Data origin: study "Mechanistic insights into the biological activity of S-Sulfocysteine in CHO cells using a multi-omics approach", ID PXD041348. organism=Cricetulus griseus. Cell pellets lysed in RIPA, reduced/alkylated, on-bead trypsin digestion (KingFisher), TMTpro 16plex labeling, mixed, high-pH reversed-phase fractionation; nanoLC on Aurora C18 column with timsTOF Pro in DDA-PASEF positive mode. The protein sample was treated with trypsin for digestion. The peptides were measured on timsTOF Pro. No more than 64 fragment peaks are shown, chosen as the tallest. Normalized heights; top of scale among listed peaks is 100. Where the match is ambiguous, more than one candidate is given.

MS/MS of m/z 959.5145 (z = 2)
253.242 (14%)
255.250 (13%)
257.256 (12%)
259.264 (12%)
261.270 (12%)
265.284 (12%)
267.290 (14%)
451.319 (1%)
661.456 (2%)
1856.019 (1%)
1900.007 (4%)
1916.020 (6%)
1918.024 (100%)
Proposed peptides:
  (tmtpro)-AEAMNYEGSPIK(tmtpro)	60%
Measured neutral mass: 1917.014 Da
Peak labels:
253.242 (14%) (unassigned)
255.250 (13%) (unassigned)
257.256 (12%) (unassigned)
259.264 (12%) (unassigned)
261.270 (12%) (unassigned)
265.284 (12%) (unassigned)
267.290 (14%) (unassigned)
451.319 (1%) (y1)
661.456 (2%) (y3)
1856.019 (1%) (unassigned)
1900.007 (4%) (unassigned)
1916.020 (6%) (unassigned)
1918.024 (100%) (parent)